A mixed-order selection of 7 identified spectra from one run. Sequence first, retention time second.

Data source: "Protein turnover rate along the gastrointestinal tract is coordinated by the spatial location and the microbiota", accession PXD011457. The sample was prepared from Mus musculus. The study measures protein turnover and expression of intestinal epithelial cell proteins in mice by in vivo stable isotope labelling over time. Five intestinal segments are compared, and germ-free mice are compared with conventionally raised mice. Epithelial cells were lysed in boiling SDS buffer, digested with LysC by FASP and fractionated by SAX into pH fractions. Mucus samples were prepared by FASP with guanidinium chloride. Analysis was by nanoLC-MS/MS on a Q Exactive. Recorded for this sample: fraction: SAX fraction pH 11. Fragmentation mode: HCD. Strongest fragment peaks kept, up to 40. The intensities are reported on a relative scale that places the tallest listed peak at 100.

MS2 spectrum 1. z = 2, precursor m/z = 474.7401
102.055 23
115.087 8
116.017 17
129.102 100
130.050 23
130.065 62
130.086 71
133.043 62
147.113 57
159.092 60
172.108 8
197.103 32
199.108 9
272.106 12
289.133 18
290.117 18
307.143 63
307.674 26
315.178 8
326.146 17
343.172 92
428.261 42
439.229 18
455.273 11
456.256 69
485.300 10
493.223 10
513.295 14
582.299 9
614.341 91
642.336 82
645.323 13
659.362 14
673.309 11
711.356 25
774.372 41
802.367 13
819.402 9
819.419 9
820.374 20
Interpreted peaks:
  147.113 y1
  307.143 y2
  493.223 y3
  130.050 b1
  343.172 b3
  456.256 b4
  642.336 b5
  802.367 b6
  129.102 y1-H2O
  130.086 y1-NH3
  289.133 y2-H2O
  290.117 y2-NH3
  326.146 b3-NH3
  439.229 b4-NH3
  102.055 a1
  315.178 a3
  428.261 a4
  614.341 a5
  774.372 a6
  513.295 int(GRLW)
  133.043 immonium C(cam)
  159.092 immonium W
ID: [Acetyl]-SGRLWC[Carbamidomethyl]K (confident)
Eluted at 41.7 min

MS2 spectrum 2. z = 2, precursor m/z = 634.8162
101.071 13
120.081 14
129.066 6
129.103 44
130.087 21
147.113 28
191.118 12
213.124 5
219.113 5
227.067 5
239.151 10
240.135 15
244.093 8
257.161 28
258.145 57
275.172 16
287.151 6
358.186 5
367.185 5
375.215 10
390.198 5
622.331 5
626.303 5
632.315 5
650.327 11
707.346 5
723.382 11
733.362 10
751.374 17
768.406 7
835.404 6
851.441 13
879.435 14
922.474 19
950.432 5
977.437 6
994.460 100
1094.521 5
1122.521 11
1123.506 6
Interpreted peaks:
  147.113 y1
  275.172 y2
  390.198 y3
  219.113 b2
  375.215 b3
  650.327 b6
  751.374 b7
  879.435 b8
  994.460 b9
  1122.521 b10
  129.103 y1-H2O
  130.087 y1-NH3
  257.161 y2-H2O
  258.145 y2-NH3
  358.186 b3-NH3
  632.315 b6-H2O
  733.362 b7-H2O
  367.185 b7-H2O++
  977.437 b9-NH3
  191.118 a2
  622.331 a6
  723.382 a7
  851.441 a8
  1094.521 a10
  626.303 precursor-NH3++
  244.093 int(QD)
  101.071 immonium Q
  120.081 immonium F
ID: AFRSSTTQDQK (confident)
Eluted at 7.3 min

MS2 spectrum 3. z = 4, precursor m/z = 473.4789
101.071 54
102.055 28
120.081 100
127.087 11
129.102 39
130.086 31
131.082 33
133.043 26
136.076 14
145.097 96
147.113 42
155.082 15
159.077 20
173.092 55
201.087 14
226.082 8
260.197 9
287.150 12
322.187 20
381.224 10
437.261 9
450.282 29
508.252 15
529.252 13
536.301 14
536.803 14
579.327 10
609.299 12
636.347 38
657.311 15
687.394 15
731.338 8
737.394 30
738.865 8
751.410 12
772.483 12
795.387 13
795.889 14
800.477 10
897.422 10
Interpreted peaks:
  147.113 y1
  450.282 y3
  579.327 y4
  636.347 y5
  737.394 y6
  897.422 y7
  795.387 y12++
  173.092 b2
  129.102 y1-H2O
  130.086 y1-NH3
  155.082 b2-H2O
  145.097 a2
  131.082 int(TG-CO)
  159.077 int(TG)
  201.087 int(AE)
  101.071 immonium Q
  102.055 immonium E
  120.081 immonium F
  133.043 immonium C(cam)
  795.889 y12++ isotope
ID: TAENFRQFC[Carbamidomethyl]TGEFRK (confident)
Eluted at 64.3 min

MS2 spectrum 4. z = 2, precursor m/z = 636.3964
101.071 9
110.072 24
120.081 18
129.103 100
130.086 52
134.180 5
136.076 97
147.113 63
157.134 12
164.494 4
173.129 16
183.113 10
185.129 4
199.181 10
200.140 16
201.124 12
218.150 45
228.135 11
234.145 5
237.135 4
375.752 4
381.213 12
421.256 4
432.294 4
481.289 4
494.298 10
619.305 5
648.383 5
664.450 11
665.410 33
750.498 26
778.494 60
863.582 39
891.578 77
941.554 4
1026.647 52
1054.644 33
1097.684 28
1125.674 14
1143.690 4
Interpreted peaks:
  147.113 y1
  218.150 y2
  381.213 y3
  494.298 y4
  228.135 b2
  481.289 b4
  665.410 b6
  778.494 b7
  891.578 b8
  1054.644 b9
  1125.674 b10
  129.103 y1-H2O
  130.086 y1-NH3
  201.124 y2-NH3
  648.383 b6-NH3
  200.140 a2
  750.498 a7
  863.582 a8
  1026.647 a9
  1097.684 a10
  157.134 int(LA-CO)
  185.129 int(LA)
  664.450 int(PRLAIL)
  136.076 immonium Y
ID: LNPRLAILYAK (confident)
Eluted at 83.6 min

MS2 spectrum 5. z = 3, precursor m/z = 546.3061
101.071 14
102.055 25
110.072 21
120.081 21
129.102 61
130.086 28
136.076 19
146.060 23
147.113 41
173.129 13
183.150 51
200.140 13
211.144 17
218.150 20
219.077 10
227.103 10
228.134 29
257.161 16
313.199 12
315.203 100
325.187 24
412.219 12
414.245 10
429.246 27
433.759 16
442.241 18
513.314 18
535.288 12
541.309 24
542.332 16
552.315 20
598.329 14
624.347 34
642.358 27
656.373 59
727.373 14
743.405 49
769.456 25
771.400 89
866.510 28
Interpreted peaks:
  147.113 y1
  218.150 y2
  315.203 y3
  429.246 y4
  542.332 y5
  656.373 y6
  769.456 y7
  866.510 y8
  433.759 y8++
  313.199 b3
  442.241 b4
  541.309 b5
  642.358 b6
  771.400 b7
  130.086 y1-NH3
  200.140 y2-H2O
  412.219 y4-NH3
  624.347 b6-H2O
  129.102 a2
  414.245 a4
  513.314 a5
  743.405 a7
  183.150 int(PL-CO)
  211.144 int(PL)
  227.103 int(EP)
  228.134 int(LN)
  325.187 int(PLN)
  552.315 int(PLNLN)
  102.055 immonium E
ID: GVREVTEPLNLNPAK (confident)
Eluted at 68.2 min

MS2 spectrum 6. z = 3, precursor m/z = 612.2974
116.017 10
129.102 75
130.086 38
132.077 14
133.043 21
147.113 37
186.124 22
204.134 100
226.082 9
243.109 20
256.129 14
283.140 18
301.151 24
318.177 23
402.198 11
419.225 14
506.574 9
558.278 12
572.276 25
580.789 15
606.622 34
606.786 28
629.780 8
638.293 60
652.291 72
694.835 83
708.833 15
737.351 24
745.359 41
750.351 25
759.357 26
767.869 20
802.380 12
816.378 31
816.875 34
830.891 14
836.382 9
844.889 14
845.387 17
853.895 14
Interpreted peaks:
  147.113 y1
  204.134 y2
  318.177 y3
  419.225 y4
  243.109 b2
  572.276 b10++
  652.291 b11++
  708.833 b12++
  759.357 b13++
  816.378 b14++
  844.889 b15++
  129.102 y1-H2O
  130.086 y1-NH3
  186.124 y2-H2O
  301.151 y3-NH3
  402.198 y4-NH3
  226.082 b2-NH3
  750.351 b13-H2O++
  606.622 precursor-NH3+++
  133.043 immonium C(cam)
  816.875 b14++ isotope
  845.387 b15++ isotope
ID: NQVRRC[Carbamidomethyl]QGGSC[Carbamidomethyl]ITNGK (confident)
Eluted at 9.6 min

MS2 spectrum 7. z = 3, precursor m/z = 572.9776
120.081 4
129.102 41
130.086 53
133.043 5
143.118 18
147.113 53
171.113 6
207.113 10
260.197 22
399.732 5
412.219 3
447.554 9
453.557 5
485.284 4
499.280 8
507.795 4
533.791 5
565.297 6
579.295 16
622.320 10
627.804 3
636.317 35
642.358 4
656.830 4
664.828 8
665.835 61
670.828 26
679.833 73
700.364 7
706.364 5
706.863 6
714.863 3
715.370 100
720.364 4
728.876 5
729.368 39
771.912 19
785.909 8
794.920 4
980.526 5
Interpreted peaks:
  147.113 y1
  260.197 y2
  720.364 y6
  171.113 b2
  642.358 b6
  399.732 b7++
  499.280 b10++
  579.295 b11++
  636.317 b12++
  679.833 b13++
  729.368 b14++
  785.909 b15++
  129.102 y1-H2O
  130.086 y1-NH3
  980.526 b10-NH3
  627.804 b12-NH3++
  670.828 b13-H2O++
  143.118 a2
  133.043 immonium C(cam)
ID: GLSRVERAGAC[Carbamidomethyl]NSVIK (confident)
Eluted at 36.7 min